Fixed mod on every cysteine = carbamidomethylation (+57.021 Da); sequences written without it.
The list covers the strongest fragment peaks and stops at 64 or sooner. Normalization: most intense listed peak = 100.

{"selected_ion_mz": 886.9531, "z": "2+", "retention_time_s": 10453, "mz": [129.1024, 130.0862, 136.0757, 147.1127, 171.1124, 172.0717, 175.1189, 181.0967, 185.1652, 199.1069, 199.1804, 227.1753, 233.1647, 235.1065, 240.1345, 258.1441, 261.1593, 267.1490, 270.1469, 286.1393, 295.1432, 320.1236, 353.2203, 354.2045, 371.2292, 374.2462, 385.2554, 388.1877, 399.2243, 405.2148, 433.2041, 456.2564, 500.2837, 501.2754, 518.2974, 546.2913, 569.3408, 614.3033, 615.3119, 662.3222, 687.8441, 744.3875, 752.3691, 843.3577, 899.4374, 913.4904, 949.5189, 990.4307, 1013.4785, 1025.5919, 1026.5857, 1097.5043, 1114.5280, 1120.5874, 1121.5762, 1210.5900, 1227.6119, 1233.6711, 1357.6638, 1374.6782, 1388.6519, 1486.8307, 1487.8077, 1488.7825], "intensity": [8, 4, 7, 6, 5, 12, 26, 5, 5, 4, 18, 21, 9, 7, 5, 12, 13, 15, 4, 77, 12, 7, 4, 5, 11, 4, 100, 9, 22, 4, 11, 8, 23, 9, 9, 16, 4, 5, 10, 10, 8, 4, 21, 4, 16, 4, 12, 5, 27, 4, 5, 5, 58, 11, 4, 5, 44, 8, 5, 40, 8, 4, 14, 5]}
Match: GDLLFLTNFHDDPIR
ID confidence: almost certain
Mods: none; Chemical formula: C81H121N21O24; Error: +1.3 ppm; Intensity explained: 71%
Ion assignments: y1+ (175.1189); y3+ (385.2554); y4+ (500.2837); y5+ (615.3119); y6+ (752.3691); y7+ (899.4374); y8+ (1013.4785); y9+ (1114.5280); y10+ (1227.6119); y10++ (614.3033); y11+ (1374.6782); y11++ (687.8441); y12++ (744.3875); b3+ (286.1393); b4+ (399.2243); b5+ (546.2913); b12+ (1388.6519); y9-NH3+ (1097.5043); y10-NH3+ (1210.5900); y11-NH3+ (1357.6638); a3+ (258.1441); a4+ (371.2292); a5+ (518.2974); int. LL-CO (199.1804); int. LL (227.1753); int. LF-CO (233.1647); int. LF (261.1593); int. LLF (374.2462)

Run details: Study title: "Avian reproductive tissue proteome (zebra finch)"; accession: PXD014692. Taxon: Taeniopygia guttata. The study characterises the germline-restricted chromosome (GRC) of the zebra finch and tests whether GRC-linked gene paralogs are translated. Testes from seven males and ovaries from two females were analysed by gel-fractionated shotgun proteomics, searching for peptides specific to GRC-linked versus autosomal paralogs. Conditions of this sample: run type: fraction series; extract: RIPA buffer protein extract, SDS-PAGE in-gel tryptic digest. The protein sample was treated with trypsin for digestion. Fragmentation was carried out by HCD, with Q Exactive as the instrument.